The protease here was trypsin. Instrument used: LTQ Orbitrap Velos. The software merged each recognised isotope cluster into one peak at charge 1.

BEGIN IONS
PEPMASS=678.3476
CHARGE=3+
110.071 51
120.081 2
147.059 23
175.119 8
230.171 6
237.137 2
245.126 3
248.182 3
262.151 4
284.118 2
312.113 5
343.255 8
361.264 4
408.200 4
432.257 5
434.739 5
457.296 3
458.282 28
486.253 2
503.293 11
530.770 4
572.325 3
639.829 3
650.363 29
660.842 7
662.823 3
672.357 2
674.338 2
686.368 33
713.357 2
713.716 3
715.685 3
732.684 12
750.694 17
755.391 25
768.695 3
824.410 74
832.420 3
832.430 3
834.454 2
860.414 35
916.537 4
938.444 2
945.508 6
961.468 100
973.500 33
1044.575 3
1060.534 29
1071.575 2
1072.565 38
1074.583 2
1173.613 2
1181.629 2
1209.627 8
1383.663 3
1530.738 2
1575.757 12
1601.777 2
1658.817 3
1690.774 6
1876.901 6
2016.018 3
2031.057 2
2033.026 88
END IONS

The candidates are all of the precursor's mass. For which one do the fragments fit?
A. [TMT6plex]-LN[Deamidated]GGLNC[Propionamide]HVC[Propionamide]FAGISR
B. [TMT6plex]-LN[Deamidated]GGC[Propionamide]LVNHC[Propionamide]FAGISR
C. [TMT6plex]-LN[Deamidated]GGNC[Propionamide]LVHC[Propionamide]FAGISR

C, which is [TMT6plex]-LN[Deamidated]GGNC[Propionamide]LVHC[Propionamide]FAGISR. Matched b and y ions by option: 19 for A, 18 for B and 24 for C.

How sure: 0.99
Fragment annotation:
imm. H	110.071
imm. F	120.081
y1+	175.119
cleaved tag	230.171
int VH	237.137
y2-NH3+	245.126
y2+	262.151
int HC[Propionamide]-CO	284.118
int HC[Propionamide]	312.113
b1+	343.255
y4+	432.257
b2+	458.282
y5+	503.293
y9++	530.770
b4+	572.325
y6+	650.363
y11++	674.338
b5+	686.368
y7+	824.410
a6+	832.420
b6+	860.414
a7+	945.508
y8+	961.468
b7+	973.500
a8+	1044.575
y9+	1060.534
b8+	1072.565
y10+	1173.613
a9+	1181.629
b9+	1209.627
b10+	1383.663
b11+	1530.738
y14+	1575.757
b12+	1601.777
y15+	1690.774
precursor+	2033.026